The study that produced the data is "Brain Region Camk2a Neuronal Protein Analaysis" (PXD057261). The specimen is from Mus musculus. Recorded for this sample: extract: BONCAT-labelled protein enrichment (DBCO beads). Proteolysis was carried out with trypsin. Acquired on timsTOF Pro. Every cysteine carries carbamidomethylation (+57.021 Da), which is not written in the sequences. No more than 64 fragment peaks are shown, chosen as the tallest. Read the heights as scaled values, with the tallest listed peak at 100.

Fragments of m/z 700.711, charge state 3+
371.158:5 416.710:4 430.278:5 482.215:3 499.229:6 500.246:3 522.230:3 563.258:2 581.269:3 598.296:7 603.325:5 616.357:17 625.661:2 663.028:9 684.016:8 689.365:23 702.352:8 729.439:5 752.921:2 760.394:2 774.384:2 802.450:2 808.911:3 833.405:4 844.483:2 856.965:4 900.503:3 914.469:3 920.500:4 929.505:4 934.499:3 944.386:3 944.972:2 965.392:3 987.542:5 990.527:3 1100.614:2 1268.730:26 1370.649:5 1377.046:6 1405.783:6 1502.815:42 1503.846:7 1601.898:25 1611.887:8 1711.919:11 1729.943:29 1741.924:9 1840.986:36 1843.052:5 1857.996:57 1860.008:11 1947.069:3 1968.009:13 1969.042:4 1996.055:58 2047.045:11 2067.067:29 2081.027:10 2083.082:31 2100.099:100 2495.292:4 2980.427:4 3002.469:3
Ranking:
  NQQQVPHPAISGNIWAALR [near certain]
Chemical formula: C93H146N30O26
Calculated monoisotopic mass: 2099.1025 Da
Explained intensity: 56%
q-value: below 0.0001
Protein: PEX5-related protein (Pex5l, Q8C437)
Residues: 518-536
Species: Mus musculus
Order not shown by the fragments: N1-Q2, P8-A9, G12-N13, A16-R19
Assignments: {"416.71": "b7²⁺", "430.28": "y4", "499.23": "b4", "581.27": "b5-NH3", "598.30": "b5", "603.33": "internal PHPAIS", "616.36": "y5", "729.44": "y6", "856.97": "y16-NH3²⁺", "900.50": "y8", "920.50": "y17-H2O²⁺", "929.51": "y17²⁺", "987.54": "y9", "1100.61": "y10", "1268.73": "y12", "1405.78": "y13", "1502.82": "y14", "1601.90": "y15", "1711.92": "y16-H2O", "1729.94": "y16", "1840.99": "y17-NH3", "1858.00": "y17", "1969.04": "y18-NH3", "2100.10": "precursor"}